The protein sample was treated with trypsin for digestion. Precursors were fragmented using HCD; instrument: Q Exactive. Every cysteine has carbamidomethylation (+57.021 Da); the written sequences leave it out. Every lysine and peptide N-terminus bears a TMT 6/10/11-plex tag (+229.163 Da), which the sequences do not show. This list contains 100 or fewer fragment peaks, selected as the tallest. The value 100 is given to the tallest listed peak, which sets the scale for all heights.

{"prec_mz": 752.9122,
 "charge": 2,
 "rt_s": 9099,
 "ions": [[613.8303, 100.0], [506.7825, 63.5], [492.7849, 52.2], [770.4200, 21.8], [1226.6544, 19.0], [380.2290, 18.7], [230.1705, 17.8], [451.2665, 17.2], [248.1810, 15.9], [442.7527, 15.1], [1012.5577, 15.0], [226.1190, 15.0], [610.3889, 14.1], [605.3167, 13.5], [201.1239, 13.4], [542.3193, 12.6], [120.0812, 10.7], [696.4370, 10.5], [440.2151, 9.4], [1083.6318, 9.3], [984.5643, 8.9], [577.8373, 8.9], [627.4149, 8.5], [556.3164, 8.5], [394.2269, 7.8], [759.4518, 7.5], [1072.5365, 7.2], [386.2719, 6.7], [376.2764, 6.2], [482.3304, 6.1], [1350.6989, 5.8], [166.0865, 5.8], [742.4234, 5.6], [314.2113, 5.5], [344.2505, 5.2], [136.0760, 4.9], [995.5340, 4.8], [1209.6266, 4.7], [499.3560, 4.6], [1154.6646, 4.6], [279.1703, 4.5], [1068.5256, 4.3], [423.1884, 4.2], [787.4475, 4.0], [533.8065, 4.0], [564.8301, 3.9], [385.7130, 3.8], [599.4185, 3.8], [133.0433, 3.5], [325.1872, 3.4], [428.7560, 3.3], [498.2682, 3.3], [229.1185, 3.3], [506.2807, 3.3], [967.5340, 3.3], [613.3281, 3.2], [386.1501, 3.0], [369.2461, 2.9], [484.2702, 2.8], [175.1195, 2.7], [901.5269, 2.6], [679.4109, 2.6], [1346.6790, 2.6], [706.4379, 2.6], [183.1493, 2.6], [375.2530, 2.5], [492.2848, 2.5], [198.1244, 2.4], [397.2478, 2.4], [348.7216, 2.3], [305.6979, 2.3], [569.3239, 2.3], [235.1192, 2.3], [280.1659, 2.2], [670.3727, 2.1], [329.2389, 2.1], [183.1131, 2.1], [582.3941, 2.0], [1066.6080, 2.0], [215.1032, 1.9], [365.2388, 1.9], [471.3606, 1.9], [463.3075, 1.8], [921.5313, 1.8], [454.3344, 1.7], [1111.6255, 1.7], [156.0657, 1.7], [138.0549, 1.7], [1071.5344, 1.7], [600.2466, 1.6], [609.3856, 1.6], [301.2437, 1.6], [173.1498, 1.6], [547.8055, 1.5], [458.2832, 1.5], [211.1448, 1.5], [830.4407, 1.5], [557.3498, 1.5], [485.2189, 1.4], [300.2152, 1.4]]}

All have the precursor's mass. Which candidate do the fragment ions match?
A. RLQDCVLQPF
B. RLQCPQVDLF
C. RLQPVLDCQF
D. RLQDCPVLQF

The answer is B, RLQCPQVDLF. Per candidate, the matched b and y ions number 5 for A, 14 for B, 5 for C and 5 for D.

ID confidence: confident
Labelled peaks: 166.09 (y(1)); 279.17 (y(2)); 386.27 (b(1)); 499.36 (b(2)); 627.41 (b(3)); 787.45 (b(4)); 442.75 (b(5)++); 1012.56 (b(6)); 506.78 (b(6)++); 1111.63 (b(7)); 556.32 (b(7)++); 1226.65 (b(8)); 613.83 (b(8)++); 670.37 (b(9)++); 482.33 (b(2)-NH3); 610.39 (b(3)-NH3); 770.42 (b(4)-NH3); 995.53 (b(6)-NH3); 498.27 (b(6)-NH3++); 547.81 (b(7)-NH3++); 1209.63 (b(8)-NH3); 605.32 (b(8)-NH3++); 471.36 (a(2)); 599.42 (a(3)); 759.45 (a(4)); 984.56 (a(6)); 1083.63 (a(7)); 198.12 (internal PQ-CO); 201.12 (internal DL-CO); 215.10 (internal VD); 226.12 (internal PQ); 229.12 (internal DL); 325.19 (internal PQV); 386.15 (internal QCP); 440.22 (internal PQVD); 485.22 (internal CPQV); 120.08 (imm. F); 133.04 (imm. C(cam)); 230.17 (whole tag)